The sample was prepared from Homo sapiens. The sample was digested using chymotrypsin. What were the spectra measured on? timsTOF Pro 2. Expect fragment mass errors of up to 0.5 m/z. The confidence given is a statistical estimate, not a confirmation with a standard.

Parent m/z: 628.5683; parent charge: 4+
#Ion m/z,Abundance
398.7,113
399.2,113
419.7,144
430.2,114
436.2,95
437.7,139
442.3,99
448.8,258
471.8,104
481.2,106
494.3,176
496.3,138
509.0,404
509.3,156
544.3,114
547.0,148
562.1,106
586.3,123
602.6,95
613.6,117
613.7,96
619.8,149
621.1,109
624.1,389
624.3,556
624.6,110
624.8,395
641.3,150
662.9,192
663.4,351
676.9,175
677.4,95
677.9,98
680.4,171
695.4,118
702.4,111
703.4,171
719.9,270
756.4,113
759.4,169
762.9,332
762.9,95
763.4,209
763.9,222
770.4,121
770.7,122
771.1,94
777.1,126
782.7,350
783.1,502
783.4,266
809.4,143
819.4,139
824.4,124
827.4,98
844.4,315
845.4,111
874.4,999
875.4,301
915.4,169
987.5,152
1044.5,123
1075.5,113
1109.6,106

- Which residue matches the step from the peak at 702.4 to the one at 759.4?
  Subtraction gives 57.0, which matches the residue mass of glycine (G) (57.0).

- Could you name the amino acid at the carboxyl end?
  Phenylalanine [F].

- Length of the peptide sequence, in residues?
  A total of 23 residues.

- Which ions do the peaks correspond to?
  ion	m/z
y4+	496.3
y5+ +K	624.3
y6+ +A	695.4
y7++ +T	398.7
y12++	662.9
y14++ +SL	762.9
y14+++	509.0
y15++ +L	819.4
b6+	702.4
b7+ +G	759.4
b8+ +D	874.4
b8++	437.7
b9+ +L	987.5
b9++	494.3
b21++	1109.6
b22+++ +K	783.1
y6-H2O+	677.4
b4-H2O+ or y12+++	442.3
precursor-H2O++++	624.1
b8+ isotope	875.4

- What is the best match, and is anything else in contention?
  1) DSTRLEGDLSLADKDVTAKDSKF	near certain